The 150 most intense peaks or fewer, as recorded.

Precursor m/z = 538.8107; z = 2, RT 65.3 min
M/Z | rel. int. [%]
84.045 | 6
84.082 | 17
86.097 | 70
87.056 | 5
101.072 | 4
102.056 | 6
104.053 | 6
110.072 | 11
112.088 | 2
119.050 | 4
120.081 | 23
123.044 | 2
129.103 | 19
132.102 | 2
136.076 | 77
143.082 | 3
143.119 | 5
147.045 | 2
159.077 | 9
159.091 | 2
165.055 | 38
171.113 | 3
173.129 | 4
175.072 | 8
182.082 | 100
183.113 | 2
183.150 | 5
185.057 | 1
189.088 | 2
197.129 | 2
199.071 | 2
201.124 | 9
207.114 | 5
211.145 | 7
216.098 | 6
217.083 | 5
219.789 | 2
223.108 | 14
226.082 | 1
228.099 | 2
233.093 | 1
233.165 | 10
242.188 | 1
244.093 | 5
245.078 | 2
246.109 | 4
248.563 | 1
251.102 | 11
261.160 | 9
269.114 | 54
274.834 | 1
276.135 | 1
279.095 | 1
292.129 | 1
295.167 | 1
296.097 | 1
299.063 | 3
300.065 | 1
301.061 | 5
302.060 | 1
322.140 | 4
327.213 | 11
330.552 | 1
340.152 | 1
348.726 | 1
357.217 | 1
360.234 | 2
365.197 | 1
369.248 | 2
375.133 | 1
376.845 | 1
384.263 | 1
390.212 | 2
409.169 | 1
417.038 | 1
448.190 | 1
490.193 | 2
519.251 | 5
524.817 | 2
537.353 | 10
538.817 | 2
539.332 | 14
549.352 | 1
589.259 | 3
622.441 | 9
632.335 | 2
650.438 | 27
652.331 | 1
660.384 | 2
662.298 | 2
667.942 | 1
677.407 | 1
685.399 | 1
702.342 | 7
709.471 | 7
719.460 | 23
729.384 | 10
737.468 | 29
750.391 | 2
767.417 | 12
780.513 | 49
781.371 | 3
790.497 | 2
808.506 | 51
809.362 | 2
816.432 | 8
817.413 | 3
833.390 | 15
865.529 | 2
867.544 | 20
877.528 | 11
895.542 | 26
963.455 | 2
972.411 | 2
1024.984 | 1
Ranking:
1. AVRPLLSASY (prob. 99%)
PTMs: none; Elemental formula: C49H81N13O14; Explained intensity: 63%; Bond coverage: 6 of 9; Source protein: E3 ubiquitin-protein ligase UBR4 (UBR4, Q5T4S7); Taxon: Homo sapiens; Residues the ladder does not order: A1-V2, P4-L6
Fragment annotation:
L/I immonium	86.10
R-NH3 immonium	112.09
Y immonium	136.08
a(2)	143.12
internal-SA	159.08
b(2)	171.11
internal-LS-CO	173.13
y(1)	182.08
internal-LS-H2O	183.11
internal-PL-CO	183.15
internal-LS	201.12
internal-PL	211.15
internal-SAS-H2O	228.10
internal-SAS	246.11
y(2)-H2O	251.10
y(2)	269.11
y(3)-H2O	322.14
b(3)	327.21
y(3)	340.15
b(7)-H2O^2+	360.23
y(4)-H2O	409.17
a(6)	622.44
b(6)	650.44
a(7)	709.47
b(7)-H2O	719.46
b(7)	737.47
a(8)	780.51
b(8)-H2O	790.50
b(8)	808.51
a(9)	867.54
b(9)-H2O	877.53
b(9)	895.54

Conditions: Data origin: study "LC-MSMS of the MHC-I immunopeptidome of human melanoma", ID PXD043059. Source species: Homo sapiens. The sample: extract: MHC class I immunoprecipitated peptides. Prep note: protease digestion skipped. Instrument: orbitrap.